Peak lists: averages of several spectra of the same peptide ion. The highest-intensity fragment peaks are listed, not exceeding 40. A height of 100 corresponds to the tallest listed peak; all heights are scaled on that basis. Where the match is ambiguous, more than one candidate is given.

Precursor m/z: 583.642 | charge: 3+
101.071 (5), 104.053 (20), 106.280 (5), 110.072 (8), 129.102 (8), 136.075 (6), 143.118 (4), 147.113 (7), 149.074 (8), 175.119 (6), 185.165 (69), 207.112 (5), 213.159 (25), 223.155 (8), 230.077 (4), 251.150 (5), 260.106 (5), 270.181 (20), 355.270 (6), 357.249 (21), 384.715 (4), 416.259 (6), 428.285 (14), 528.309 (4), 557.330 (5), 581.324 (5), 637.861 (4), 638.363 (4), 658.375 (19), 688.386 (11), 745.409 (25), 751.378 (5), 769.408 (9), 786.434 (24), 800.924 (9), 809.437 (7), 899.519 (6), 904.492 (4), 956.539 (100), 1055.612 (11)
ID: MQNTITRPYIDQLR [secure]
Formula: C75H125N23O23S | Residues whose order the peaks leave open: T6-R7, P8-D11, Q12-L13
Labelled peaks: 175.119 (y1 +R), 416.259 (y3 +QL), 904.492 (y7), 581.324 (y9²⁺ +TR), 637.861 (y10²⁺ +I), 688.386 (y11²⁺ +T), 745.409 (y12²⁺ +N), 809.437 (y13²⁺ +Q), 260.106 (b2 +MQ), 800.924 (y13-NH3²⁺), 101.071 (immonium Q), 104.053 (immonium M), 136.075 (immonium Y), 638.363 (y10²⁺ 13C)

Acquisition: Sample source (organism): Escherichia coli. The method of fragmentation was HCD.